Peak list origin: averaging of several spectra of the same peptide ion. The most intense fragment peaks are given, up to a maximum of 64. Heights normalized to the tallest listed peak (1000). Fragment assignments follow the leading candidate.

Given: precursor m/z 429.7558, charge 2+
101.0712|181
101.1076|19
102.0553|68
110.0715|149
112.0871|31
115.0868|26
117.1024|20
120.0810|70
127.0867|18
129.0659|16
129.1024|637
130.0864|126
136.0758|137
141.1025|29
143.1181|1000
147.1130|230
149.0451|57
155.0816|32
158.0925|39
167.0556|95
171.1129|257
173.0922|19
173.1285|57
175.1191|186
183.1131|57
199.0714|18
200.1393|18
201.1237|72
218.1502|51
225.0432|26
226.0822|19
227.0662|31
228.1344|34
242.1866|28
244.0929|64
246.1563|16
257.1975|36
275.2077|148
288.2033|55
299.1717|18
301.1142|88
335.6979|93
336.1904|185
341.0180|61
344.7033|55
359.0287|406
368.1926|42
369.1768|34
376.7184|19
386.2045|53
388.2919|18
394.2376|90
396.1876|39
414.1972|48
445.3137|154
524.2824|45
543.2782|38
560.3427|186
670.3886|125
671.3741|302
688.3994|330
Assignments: a2 = 143.1181; y1-H2O = 129.1024; y6 = 688.3994; y6-NH3 = 671.3741; b2 = 171.1129; y1 = 147.1130; y5 = 560.3427; y6-NH3²⁺ = 336.1904; Imm-Q = 101.0712; y4 = 445.3137; y2 = 275.2077; y1-NH3 = 130.0864; y6-H2O = 670.3886; y6-H2O²⁺ = 335.6979; y7²⁺ = 394.2376; QDG internal = 301.1142; QD internal = 244.0929; y6²⁺ = 344.7033; a4 = 386.2045; b4 = 414.1972; b4-H2O = 396.1876; y2-H2O = 257.1975; VQ internal = 228.1344; LK internal = 242.1866; Imm-K = 101.1076; y3 = 388.2919; b3 = 299.1717; VQ-CO internal = 200.1393
Likeliest peptide: AVQDGLKK, near certain
Molecular formula: C37H67N11O12; Calculated mass: 857.4971 Da

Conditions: In terms of species, the sample is from Escherichia coli. Fragmentation used: HCD.